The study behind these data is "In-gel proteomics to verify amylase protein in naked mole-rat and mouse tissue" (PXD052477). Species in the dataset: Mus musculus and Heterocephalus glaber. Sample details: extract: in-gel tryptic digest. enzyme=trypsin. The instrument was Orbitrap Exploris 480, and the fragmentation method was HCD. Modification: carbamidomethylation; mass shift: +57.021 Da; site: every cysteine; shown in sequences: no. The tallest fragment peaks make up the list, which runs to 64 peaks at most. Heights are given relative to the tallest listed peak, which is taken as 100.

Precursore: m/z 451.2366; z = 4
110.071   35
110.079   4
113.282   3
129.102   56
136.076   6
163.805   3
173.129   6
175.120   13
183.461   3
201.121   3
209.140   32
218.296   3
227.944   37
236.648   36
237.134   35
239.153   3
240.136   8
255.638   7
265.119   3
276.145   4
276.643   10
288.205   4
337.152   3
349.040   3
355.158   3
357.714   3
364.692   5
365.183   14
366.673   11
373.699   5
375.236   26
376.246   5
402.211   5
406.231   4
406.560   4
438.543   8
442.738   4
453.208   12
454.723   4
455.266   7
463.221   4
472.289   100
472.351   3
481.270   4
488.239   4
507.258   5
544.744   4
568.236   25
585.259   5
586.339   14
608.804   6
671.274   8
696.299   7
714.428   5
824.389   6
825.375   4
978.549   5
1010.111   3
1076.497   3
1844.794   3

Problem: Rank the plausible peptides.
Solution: {"HVTDDQKTYKNPSLR": "almost certain"}

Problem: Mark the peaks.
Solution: 110.071 [immonium H]; 136.076 [immonium Y]; 175.120 [y(1)]; 209.140 [a(2)]; 236.648 [y(4)++]; 237.134 [b(2)]; 265.119 [TY internal]; 288.205 [y(2)]; 357.714 [y(6)++]; 375.236 [y(3)]; 453.208 [b(4)]; 455.266 [y(4)-NH3]; 463.221 [b(8)++]; 472.289 [y(4)]; 507.258 [TYKN internal]; 544.744 [b(9)++]; 568.236 [b(5)]; 586.339 [y(5)]; 608.804 [b(10)++]; 696.299 [b(6)]; 714.428 [y(6)]; 824.389 [b(7)]; 978.549 [y(8)]

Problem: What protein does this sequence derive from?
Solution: Adenylyl cyclase-associated protein (Cap2, A0AAX6PBB4, Heterocephalus glaber), residues 279 to 293 (not unique: other genes encoding it, 1).

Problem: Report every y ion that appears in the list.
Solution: y1, y2, y3, y4, y5, y6 and y8.